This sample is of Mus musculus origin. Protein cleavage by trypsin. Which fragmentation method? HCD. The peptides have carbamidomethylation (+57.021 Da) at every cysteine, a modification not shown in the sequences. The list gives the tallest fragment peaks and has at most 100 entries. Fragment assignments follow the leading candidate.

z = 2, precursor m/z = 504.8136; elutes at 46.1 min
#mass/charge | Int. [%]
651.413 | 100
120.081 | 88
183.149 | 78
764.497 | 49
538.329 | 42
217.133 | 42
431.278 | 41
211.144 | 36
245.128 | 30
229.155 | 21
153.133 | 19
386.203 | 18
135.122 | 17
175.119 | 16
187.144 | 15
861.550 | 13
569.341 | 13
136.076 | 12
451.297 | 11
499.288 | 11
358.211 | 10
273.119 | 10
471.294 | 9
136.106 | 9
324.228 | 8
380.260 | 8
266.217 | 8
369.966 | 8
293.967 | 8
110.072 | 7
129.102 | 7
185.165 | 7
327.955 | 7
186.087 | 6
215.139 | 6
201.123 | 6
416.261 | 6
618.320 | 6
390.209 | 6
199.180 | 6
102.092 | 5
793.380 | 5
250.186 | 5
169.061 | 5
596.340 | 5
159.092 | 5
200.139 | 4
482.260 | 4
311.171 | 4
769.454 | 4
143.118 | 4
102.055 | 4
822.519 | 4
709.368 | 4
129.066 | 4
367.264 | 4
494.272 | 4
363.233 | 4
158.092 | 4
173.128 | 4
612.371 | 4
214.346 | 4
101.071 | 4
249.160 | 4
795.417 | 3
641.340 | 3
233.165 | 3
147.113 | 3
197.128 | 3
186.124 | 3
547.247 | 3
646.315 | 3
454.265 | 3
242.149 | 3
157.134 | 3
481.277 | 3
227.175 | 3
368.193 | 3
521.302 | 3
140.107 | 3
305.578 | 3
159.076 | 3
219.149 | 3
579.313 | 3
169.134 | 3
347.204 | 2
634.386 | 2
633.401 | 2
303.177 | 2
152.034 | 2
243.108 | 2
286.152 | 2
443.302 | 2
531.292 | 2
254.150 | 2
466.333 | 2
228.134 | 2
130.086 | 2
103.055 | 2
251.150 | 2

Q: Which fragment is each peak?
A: 153.13 = y1 +K[Label:13C(6)] | 266.22 = y2 +I | 380.26 = y3 +N | 451.30 = y4 +A | 538.33 = y5 +S | 651.41 = y6 +L | 764.50 = y7 +I | 861.55 = y8 +P | 431.28 = y8^2 | 245.13 = b2 +FP | 358.21 = b3 +I | 471.29 = b4 +L | 135.12 = y1-H2O | 136.11 = y1-NH3 | 363.23 = y3-NH3 | 521.30 = y5-NH3 | 633.40 = y6-H2O | 634.39 = y6-NH3 | 217.13 = a2 | 443.30 = a4 | 158.09 = int(AN-CO) | 159.08 = int(SA) | 173.13 = int(LS-CO) | 183.15 = int(PI-CO) | 186.09 = int(AN) | 199.18 = int(IL-CO) | 200.14 = int(NI-CO) | 201.12 = int(LS) | 211.14 = int(PI) | 227.18 = int(IL) | 228.13 = int(NI) | 273.12 = int(SAN) | 324.23 = int(PIL) | 386.20 = int(LSAN) | 596.34 = int(PILSAN) | 120.08 = imm F

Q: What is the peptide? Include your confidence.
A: FPILSANIK[Label:13C(6)], probability 99%

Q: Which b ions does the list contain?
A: b2, b3 and b4.